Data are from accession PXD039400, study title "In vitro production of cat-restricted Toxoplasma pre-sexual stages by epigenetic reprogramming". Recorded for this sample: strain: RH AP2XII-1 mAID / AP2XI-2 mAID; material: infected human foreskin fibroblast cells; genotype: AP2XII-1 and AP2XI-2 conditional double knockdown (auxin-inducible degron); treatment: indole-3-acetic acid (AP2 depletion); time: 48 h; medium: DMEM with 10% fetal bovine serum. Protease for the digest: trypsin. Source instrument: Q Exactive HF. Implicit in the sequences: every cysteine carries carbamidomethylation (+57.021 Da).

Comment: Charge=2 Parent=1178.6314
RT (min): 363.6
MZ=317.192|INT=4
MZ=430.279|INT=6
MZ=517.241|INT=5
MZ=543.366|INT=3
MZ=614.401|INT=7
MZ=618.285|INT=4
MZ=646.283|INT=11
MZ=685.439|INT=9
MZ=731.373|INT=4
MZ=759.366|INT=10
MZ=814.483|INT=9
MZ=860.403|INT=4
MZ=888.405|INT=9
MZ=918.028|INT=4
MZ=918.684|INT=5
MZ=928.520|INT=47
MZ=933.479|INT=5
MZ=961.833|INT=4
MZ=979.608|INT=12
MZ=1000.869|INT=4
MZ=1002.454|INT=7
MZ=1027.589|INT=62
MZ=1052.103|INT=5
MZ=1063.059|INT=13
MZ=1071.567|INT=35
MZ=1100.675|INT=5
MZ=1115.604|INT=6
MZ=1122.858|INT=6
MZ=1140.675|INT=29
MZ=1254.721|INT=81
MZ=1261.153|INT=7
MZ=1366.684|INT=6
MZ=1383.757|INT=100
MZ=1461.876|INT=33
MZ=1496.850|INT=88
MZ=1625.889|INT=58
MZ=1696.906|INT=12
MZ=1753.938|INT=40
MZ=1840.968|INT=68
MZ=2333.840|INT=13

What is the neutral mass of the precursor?
In daltons, 2355.248, from (m/z − 1.00728) × 2.

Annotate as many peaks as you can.
317.192: y(3) +AAR | 430.279: y(4) +L | 543.366: y(5) +L | 614.401: y(6) +A | 685.439: y(7) +A | 814.483: y(8) +E | 928.520: y(9) +N | 1027.589: y(10) +V | 1140.675: y(11) +L | 1254.721: y(12) +N | 1383.757: y(13) +E | 1496.850: y(14) +L | 1625.889: y(15) +E | 1696.906: y(16) +A | 1753.938: y(17) +G | 1840.968: y(18) +S | 1071.567: y(21) 2+ +PGF | 731.373: b(8) | 860.403: b(9) +E | 1063.059: y(21)-NH3 2+ | 517.241: internal PGFSGA

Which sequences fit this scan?
ITPGFSGAELENLVNEAALLAAR
Probability correct: 0.99